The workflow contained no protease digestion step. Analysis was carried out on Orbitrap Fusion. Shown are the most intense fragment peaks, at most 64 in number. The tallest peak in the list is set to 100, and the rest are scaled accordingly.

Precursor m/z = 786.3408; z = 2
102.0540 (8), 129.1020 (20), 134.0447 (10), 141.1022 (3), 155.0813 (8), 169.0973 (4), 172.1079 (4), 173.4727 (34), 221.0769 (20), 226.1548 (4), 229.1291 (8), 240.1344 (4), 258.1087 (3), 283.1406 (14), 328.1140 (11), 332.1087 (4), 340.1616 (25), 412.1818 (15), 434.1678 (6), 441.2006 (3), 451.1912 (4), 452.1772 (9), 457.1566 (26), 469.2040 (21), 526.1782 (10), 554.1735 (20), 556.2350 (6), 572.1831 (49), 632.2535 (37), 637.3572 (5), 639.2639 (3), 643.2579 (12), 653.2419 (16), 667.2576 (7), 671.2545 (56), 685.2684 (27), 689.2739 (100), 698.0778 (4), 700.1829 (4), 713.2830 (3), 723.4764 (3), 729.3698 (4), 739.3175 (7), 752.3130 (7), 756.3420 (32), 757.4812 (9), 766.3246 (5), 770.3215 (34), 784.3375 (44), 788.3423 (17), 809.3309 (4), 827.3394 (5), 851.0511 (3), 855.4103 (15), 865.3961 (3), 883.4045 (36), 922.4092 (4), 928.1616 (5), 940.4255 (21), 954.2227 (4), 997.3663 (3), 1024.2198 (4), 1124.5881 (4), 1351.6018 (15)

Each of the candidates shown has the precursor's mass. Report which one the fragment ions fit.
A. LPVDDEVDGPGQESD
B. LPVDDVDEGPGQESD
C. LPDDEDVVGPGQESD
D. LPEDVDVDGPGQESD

Best fit: C

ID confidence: 0.99
Assignments:
102.0540 → imm(E)
134.0447 → y_1
155.0813 → internal GP
221.0769 → y_2
258.1087 → internal QE
283.1406 → internal PGQ
328.1140 → internal PDD
332.1087 → y_3-H2O
340.1616 → internal GPGQ
412.1818 → internal PGQE
441.2006 → b_4
457.1566 → internal PDDE
572.1831 → internal PDDED
632.2535 → y_6
667.2576 → b_6-H2O
671.2545 → internal PDDEDV
685.2684 → b_6
689.2739 → y_7
756.3420 → a_7
766.3246 → b_7-H2O
784.3375 → b_7
788.3423 → y_8
855.4103 → a_8
865.3961 → b_8-H2O
883.4045 → b_8
922.4092 → b_9-H2O
940.4255 → b_9
1351.6018 → b_13